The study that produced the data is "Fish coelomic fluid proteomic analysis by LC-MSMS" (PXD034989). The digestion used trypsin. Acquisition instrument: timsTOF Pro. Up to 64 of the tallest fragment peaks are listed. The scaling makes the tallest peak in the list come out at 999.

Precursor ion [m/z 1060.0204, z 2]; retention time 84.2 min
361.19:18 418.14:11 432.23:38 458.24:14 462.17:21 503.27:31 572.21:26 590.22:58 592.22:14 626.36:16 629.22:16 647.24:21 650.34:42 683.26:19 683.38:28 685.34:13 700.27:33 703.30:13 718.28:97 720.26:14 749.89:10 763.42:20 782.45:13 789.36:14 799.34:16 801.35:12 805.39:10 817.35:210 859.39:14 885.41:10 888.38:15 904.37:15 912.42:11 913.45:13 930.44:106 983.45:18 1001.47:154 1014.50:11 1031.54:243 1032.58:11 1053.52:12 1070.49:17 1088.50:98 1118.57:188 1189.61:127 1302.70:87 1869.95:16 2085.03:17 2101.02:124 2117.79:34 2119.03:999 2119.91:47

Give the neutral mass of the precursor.
The calculation (m/z − 1.00728) × 2 returns 2118.026 Da.

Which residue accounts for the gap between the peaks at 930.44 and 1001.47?
Between the peaks lies a gap of 71.03, matching alanine (A), for which the residue mass is 71.04.

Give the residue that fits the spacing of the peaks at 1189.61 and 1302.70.
The distance between the peaks is 113.09, which fits the residue mass of leucine or isoleucine (L/I), 113.08.

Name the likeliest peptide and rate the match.
1. AC[Carbamidomethyl]ETQGAVLASPGNLFAAWR - very strong, 99%

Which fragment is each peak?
{"361.19": "y2", "432.23": "y3", "503.27": "y4", "650.34": "y5", "763.42": "y6", "1031.54": "y9", "1118.57": "y10", "1189.61": "y11", "1302.70": "y12", "462.17": "b4", "590.22": "b5", "647.24": "b6", "718.28": "b7", "817.35": "b8", "930.44": "b9", "1001.47": "b10", "1088.50": "b11", "1014.50": "y9-NH3", "1869.95": "y18-H2O", "572.21": "b5-H2O", "700.27": "b7-H2O", "799.34": "b8-H2O", "912.42": "b9-H2O", "983.45": "b10-H2O", "1070.49": "b11-H2O", "2119.03": "precursor"}

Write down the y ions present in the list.
y2, y3, y4, y5, y6, y9, y10, y11 and y12.

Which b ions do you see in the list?
b4, b5, b6, b7, b8, b9, b10 and b11.